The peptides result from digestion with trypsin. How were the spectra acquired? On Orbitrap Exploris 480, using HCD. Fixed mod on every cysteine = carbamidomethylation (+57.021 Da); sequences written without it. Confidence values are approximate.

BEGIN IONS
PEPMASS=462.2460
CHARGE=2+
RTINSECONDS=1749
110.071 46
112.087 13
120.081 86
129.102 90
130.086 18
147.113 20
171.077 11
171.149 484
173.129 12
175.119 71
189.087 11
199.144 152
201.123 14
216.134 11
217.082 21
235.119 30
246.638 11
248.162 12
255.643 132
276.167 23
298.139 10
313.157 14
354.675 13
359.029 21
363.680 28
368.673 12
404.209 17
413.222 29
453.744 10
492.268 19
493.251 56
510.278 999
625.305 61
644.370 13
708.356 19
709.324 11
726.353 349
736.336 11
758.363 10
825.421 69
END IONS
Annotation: {"y1 +K": 147.11, "y2 +T": 248.16, "y6": 708.36, "b2 +SK": 216.13, "y1-H2O": 129.10, "y1-NH3": 130.09}
Top hit: SKM(+15.99)EAITK
How sure: 90%
Mods: oxidation on M3 | Monoisotopic mass: 922.4794 Da | Precursor mass error: -2.1 ppm | Cleavages seen: 3 of 7 | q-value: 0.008 | Precursor neutral mass: 922.477 Da